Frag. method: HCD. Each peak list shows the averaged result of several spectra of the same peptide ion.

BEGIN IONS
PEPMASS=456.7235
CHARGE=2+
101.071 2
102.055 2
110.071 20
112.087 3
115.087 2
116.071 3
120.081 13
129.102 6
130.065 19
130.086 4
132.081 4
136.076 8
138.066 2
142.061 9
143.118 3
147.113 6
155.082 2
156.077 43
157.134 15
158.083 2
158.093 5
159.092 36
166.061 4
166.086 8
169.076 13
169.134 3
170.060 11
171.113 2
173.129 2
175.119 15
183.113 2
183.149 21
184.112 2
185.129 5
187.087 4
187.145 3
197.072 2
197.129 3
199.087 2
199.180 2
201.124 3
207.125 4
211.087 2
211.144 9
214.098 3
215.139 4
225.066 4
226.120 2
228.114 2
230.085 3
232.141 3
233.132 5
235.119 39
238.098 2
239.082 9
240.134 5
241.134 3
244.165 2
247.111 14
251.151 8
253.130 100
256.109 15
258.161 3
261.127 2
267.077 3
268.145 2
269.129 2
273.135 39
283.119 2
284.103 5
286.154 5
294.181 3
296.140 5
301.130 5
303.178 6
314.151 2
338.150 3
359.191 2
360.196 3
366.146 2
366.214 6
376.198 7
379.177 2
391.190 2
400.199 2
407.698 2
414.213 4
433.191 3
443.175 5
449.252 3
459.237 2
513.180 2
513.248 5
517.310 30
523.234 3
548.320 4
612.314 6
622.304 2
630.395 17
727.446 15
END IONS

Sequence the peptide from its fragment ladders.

The precursor at m/z 456.7235, charge 2+, has a neutral mass of 911.432 Da.

y ladder, read from the C-terminal end, beginning with water plus a proton (19.018):
y1 156.077: +137.059 = H
y2 253.130: +97.053 = P
y3 366.214: +113.084 = L/I
y4 513.248: +147.034 = M(+15.99)
y5 612.314: +99.066 = V
From the last y ion to the intact peptide (MH+): 300.13 = possibly H + Y, or N + W

b ladder, read from the N-terminal end, beginning with a proton (1.007):
b2 301.130: +300.123 = possibly H + Y, or N + W
b3 400.199: +99.069 = V

That gives <300.123>VM[Oxidation]LPH; these steps do not settle the rest. Leu and Ile weigh the same, so both are written L.

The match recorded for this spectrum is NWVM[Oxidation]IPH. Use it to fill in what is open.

NW weighs 300.122, for the gap of 300.123.
Its calculated mass is 911.432 Da, and the precursor gives 911.432.

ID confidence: 99%
Interpreted peaks: 110.071 = H immonium, 138.066 = y1-18, 156.077 = y1, 159.092 = W immonium, 235.119 = y2-18, 253.130 = y2, 273.135 = a2, 283.119 = b2-18, 284.103 = b2-17, 301.130 = b2, 360.196 = VM[Oxidation]I internal, 366.214 = y3, 400.199 = b3, 433.191 = WVM[Oxidation] internal, 449.252 = y4-64, 513.248 = y4, 548.320 = y5-64, 612.314 = y5